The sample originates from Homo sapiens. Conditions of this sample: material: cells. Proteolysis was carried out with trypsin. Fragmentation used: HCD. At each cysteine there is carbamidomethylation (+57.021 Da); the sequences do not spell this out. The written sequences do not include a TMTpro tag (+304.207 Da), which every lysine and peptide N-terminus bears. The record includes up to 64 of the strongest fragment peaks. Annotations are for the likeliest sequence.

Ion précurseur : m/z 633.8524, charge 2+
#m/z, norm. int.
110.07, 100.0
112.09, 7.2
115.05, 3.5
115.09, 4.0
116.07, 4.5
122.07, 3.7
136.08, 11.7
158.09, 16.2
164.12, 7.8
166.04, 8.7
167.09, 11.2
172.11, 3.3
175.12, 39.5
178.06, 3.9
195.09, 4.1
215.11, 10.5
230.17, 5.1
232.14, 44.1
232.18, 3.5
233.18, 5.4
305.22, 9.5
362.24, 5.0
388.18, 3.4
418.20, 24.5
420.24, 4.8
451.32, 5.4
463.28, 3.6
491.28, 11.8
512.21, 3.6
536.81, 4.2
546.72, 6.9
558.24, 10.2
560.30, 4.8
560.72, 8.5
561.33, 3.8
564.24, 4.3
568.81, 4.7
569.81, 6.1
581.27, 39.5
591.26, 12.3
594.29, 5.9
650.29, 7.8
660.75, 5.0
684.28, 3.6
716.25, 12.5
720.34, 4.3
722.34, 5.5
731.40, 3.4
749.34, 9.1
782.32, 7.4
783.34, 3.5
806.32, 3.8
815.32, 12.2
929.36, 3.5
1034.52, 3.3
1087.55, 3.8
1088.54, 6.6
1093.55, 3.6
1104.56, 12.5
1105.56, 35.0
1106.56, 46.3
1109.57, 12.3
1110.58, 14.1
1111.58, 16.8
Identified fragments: y1 +R (175.12), b3 +NAA (561.33), y1-NH3 (158.09), y3-NH3 (388.18), b5-H2O (731.40), Imm-R-NH3 (112.09), cleaved tag (305.22)
Peptide matches:
  NAASTLTER, 0.25
  something else, 0.75